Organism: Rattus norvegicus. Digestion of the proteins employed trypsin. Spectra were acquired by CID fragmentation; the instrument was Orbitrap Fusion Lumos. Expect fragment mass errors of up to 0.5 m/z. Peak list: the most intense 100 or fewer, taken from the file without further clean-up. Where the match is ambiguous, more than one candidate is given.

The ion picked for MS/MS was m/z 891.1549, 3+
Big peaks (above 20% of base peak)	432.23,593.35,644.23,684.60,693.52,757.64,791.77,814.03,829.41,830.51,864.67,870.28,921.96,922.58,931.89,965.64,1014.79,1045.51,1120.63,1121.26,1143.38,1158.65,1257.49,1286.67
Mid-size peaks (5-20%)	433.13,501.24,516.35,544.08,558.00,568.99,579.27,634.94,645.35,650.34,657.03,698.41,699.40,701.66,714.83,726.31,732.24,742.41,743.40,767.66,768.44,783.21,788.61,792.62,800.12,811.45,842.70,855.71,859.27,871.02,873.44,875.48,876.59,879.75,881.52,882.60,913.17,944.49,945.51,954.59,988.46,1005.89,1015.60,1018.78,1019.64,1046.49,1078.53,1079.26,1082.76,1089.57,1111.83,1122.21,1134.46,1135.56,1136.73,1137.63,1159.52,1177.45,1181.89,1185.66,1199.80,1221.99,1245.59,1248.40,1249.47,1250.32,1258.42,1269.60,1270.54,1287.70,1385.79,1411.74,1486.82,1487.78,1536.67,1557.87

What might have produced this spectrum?
[TMT6plex]-SDPDK[TMT6plex]LATVQITDSPEEIVR (confident, 99%)

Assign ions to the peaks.
y18++ at 1120.63, y7 at 829.41, b10++ at 757.64, y16++ at 1014.79, b2 at 432.23, b4 or y11++ at 644.23, b11++ at 814.03, b13++ at 921.96, y9 at 1045.51, y12++ or b9++ at 693.52, b12++ at 864.67, y7 isotope at 830.51, y10 at 1158.65, b14++ at 965.64, y11 or b8 at 1286.67, b7++ at 593.35, b17++ at 1143.38, y8 at 944.49, b18++ at 1199.80, y9 isotope at 1046.49, y6 at 742.41, y11-H2O++ or b8-H2O++ at 634.94, b6++ at 558.00, b19++ at 1249.47, b12-H2O++ at 855.71, b13-H2O++ at 913.17, b9 or y12 at 1385.79, y10 isotope at 1159.52, y13 at 1486.82, y5 at 645.35, y6 isotope at 743.40, y7-H2O at 811.45, b16++ at 1078.53, y14 at 1557.87, y8 isotope at 945.51, y4 at 516.35, y13 isotope at 1487.78, b2 isotope at 433.13, b7 at 1185.66